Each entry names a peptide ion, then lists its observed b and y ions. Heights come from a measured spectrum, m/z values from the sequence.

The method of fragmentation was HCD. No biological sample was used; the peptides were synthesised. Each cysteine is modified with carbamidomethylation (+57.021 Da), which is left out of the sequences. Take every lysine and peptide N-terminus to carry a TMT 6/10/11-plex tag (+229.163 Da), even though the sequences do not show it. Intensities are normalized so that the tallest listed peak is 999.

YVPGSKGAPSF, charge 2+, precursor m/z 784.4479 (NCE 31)
-----
253.118  20 [y_2],
350.171  130 [y_3],
393.234  380 [b_1],
421.208  10 [y_4],
492.302  729 [b_2],
538.801  100 [y_9^2+],
545.837  110 [b_6^2+],
574.347  110 [b_7^2+],
588.335  20 [y_10^2+],
609.866  709 [b_8^2+],
646.376  20 [b_4],
658.392  50 [b_9^2+],
701.908  220 [b_10^2+],
733.408  30 [b_5],
835.488  50 [y_6],
922.520  60 [y_7],
979.541  70 [y_8],
1076.594  999 [y_9],
1147.688  30 [b_7],
1175.662  130 [y_10],
1218.725  70 [b_8]
-----

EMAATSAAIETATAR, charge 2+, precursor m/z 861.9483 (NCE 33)
-----
175.119  440 [y_1],
246.156  90 [y_2],
347.204  60 [y_3],
359.213  999 [b_1],
418.241  80 [y_4],
490.253  639 [b_2],
519.289  490 [y_5],
561.290  589 [b_3],
632.328  450 [b_4],
648.331  110 [y_6],
733.375  220 [b_5],
761.415  100 [y_7],
820.407  180 [b_6],
832.452  170 [y_8],
891.444  190 [b_7],
903.489  140 [y_9],
962.481  410 [b_8],
990.521  230 [y_10],
1075.566  170 [b_9],
1091.569  280 [y_11],
1162.606  300 [y_12],
1204.608  160 [b_10],
1233.643  320 [y_13],
1305.656  40 [b_11],
1364.684  310 [y_14],
1376.693  30 [b_12],
1477.741  20 [b_13]
-----

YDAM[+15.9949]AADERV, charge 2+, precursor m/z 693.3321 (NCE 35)
-----
118.086  10 [y_1],
274.187  150 [y_2],
393.234  90 [b_1],
403.230  999 [y_3],
508.260  280 [b_2],
518.257  20 [y_4],
579.298  110 [b_3],
589.294  30 [y_5],
634.793  40 [b_9^2+],
660.331  50 [y_6],
726.333  50 [b_4],
797.370  20 [b_5],
868.407  20 [b_6],
878.404  30 [y_8],
983.434  140 [b_7],
993.431  20 [y_9],
1112.477  10 [b_8]
-----

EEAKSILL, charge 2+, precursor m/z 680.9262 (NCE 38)
-----
245.186  40 [y_2],
359.213  200 [b_1],
458.779  190 [b_4^2+],
488.255  120 [b_2],
502.295  649 [b_5^2+],
558.837  999 [b_6^2+],
615.379  699 [b_7^2+],
802.560  50 [y_5],
873.597  80 [y_6],
916.550  20 [b_4],
1002.640  80 [y_7],
1116.667  10 [b_6]
-----